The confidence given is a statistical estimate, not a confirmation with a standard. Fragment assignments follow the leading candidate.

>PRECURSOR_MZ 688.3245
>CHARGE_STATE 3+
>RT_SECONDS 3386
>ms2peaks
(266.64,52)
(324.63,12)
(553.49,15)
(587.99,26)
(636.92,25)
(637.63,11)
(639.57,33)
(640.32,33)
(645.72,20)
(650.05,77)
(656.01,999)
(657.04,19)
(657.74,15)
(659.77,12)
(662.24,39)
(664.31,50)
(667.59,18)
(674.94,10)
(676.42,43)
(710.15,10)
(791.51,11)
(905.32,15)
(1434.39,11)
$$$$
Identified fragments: 266.64 y2 2+, 636.92 y8 2+, 676.42 b4, 587.99 y8-H3PO4 2+, 656.01 prec-H3PO4 3+
Call: (tmt)-DTTEDS(ph)ITEDDK(tmt)R, fairly high; or (tmt)-DTTEDSIT(ph)EDDK(tmt)R, very low
PTMs: a TMT 6/10/11-plex tag on the N-terminus, phosphorylation on S6 and a TMT 6/10/11-plex tag on K12
Error: +0.4 ppm
Explained intensity: 74%
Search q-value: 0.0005
Residues whose order the peaks leave open: D1-E4, S6-D11, K12-R13

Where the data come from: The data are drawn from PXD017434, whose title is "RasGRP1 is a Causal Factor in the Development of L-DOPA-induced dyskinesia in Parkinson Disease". The sample is from Mus musculus. Proteins were cut into peptides with trypsin. MS instrument: Orbitrap Fusion | fragmentation: CID. Low-resolution MS/MS; allow 0.5 m/z on fragment masses.